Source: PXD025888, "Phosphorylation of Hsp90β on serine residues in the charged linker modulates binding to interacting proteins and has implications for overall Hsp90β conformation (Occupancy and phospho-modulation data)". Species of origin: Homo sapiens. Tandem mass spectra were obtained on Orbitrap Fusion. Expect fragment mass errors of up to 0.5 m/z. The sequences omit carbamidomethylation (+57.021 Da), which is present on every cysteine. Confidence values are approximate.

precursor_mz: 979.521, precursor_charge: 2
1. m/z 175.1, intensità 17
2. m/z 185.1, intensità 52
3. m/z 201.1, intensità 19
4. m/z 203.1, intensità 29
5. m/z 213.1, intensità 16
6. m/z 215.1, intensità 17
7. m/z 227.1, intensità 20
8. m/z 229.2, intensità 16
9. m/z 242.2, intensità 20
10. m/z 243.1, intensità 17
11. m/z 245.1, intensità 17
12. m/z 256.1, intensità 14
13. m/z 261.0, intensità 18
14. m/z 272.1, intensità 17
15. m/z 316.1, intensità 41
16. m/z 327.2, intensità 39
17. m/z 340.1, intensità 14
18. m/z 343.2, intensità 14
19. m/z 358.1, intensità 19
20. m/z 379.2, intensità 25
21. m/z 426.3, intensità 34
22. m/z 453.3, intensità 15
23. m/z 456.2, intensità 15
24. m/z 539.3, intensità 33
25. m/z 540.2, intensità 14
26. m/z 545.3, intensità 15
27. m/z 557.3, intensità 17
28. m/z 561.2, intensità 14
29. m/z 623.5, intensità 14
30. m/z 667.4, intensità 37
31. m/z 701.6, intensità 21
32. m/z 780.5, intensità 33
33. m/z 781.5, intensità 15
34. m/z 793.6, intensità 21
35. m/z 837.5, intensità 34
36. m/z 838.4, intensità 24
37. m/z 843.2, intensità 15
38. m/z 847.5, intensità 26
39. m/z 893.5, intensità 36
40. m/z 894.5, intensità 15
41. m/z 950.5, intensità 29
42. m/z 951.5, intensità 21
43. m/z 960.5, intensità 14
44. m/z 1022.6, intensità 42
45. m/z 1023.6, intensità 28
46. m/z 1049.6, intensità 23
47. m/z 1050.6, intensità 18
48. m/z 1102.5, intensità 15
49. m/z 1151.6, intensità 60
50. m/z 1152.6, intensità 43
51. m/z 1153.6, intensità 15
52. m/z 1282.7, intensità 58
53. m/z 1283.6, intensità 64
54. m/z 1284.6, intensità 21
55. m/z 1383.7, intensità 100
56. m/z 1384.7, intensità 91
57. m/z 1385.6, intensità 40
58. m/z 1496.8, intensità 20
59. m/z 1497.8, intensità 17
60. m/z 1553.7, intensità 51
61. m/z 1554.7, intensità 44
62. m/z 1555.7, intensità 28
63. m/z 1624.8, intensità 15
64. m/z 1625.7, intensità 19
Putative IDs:
* TTMAGLTMEELIQLVAAR[Label:13C(6)15N(4)] (confident)
PTMs: a heavy SILAC label on R18; Formula: C77[13C]6H146N18[15N]4O27S2; Theoretical neutral mass: 1957.0252 Da; Matched intensity: 56%; Cleavages seen: 16 of 17
Ions assigned: 185.1 is y1 | 256.1 is y2 | 327.2 is y3 | 426.3 is y4 | 539.3 is y5 | 667.4 is y6 | 780.5 is y7 | 893.5 is y8 | 1022.6 is y9 | 1151.6 is y10 | 1282.7 is y11 | 1383.7 is y12 | 1496.8 is y13 | 1553.7 is y14 | 1624.8 is y15 | 203.1 is b2 | 316.1 is b3-H2O | 557.3 is b6-H2O | 175.1 is a2 | 540.2 is y5 isotope | 781.5 is y7 isotope | 894.5 is y8 isotope | 1023.6 is y9 isotope | 1152.6 is y10 isotope | 1384.7 is y12 isotope | 1497.8 is y13 isotope | 1554.7 is y14 isotope